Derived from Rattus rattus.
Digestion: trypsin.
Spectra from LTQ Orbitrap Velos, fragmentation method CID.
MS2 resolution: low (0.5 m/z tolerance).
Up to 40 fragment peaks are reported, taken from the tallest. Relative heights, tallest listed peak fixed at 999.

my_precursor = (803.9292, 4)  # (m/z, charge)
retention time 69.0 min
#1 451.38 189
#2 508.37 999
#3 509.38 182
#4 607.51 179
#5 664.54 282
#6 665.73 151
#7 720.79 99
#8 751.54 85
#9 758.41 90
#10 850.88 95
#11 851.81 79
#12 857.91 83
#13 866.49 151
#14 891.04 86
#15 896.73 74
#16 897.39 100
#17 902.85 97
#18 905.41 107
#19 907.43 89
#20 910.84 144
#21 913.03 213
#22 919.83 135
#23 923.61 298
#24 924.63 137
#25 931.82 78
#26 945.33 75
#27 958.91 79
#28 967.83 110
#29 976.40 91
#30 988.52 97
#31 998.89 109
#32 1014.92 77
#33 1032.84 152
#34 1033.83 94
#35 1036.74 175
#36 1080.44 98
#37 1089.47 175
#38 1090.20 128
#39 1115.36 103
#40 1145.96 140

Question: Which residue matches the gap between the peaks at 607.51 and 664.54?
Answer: The spacing comes out at 57.03. That corresponds to glycine (G), residue mass 57.02.

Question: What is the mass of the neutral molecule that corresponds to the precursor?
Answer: Applying (m/z − 1.00728) × 4 yields 3211.688 Da.

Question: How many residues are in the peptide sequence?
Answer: Its length is 23 residues.

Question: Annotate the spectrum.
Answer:
ion	m/z
y2	508.37
y7	923.61
y4	664.54
y1	451.38
y2 isotope	509.38
y3	607.51
b15^2+	1089.47
y8	1036.74
b14^2+	1032.84
y6	866.49
y4 isotope	665.73
b16^2+	1145.96
y7 isotope	924.63
b12^2+	919.83
b13^2+	976.40
y5	751.54

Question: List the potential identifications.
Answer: [+42.0106]-SSM[+15.9949]NPEYDYLFK[+304.2054]LLLIGDSGVGK[+304.2054] (confidence 99%)

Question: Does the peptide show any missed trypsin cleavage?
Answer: 1 (after K12).

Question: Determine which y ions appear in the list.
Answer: y1, y2, y3, y4, y5, y6, y7 and y8.

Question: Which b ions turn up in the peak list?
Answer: b12, b13, b14, b15 and b16.

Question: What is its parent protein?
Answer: Ras-related protein Rab-1A (Rab1A, Q6NYB7, Rattus norvegicus), residues 2 to 24 (not unique: other genes encoding it, 1).